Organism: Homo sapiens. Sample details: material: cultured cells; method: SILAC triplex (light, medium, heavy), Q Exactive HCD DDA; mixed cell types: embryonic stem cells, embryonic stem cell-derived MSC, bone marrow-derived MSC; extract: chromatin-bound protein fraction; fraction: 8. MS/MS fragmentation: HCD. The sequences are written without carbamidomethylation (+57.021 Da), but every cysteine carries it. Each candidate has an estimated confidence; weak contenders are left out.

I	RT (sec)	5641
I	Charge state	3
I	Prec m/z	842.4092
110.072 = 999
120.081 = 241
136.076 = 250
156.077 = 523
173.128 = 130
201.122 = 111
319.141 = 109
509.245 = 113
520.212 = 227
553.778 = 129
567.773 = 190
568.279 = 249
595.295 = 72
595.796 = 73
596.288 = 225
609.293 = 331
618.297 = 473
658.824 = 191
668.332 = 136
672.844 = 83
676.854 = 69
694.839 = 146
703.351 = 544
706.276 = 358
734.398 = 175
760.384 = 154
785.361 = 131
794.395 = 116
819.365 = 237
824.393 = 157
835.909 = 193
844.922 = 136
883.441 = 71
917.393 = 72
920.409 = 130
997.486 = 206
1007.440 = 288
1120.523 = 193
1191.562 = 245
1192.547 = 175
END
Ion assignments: 156.077 y(1) +H | 319.141 y(2) +Y | 520.212 y(4) +SN | 706.276 y(6) +GE | 819.365 y(7) +I | 920.409 y(8) +T | 1007.440 y(9) +S | 1120.523 y(10) +L | 1191.562 y(11) +A | 596.288 y(11)^2 | 509.245 b(5) | 883.441 b(8) +FQV | 997.486 b(9) +N | 567.773 b(10)^2 +H | 618.297 b(11)^2 +T | 703.351 b(13)^2 +VA | 609.293 b(11)-H2O^2 | 658.824 b(12)-H2O^2 | 694.839 b(13)-NH3^2 | 794.395 b(15)-H2O^2 | 844.922 b(16)-H2O^2 | 173.128 internal-LS-CO | 201.122 internal-LS | 110.072 imm(H) | 120.081 imm(F) | 136.076 imm(Y) | 568.279 b(10)^2 iso1
Possible peptides: {"GLSNHFQVNHTVALSTIGESNYH": "confident"}
Modifications: none
Calculated monoisotopic mass: 2524.2095 Da
Error: -1.5 ppm
Explained intensity: 81%
Protein: Mitochondrial import receptor subunit TOM40 homolog (TOMM40, O96008)
Location: 108-130
Species: Homo sapiens
Measured neutral mass: 2524.206 Da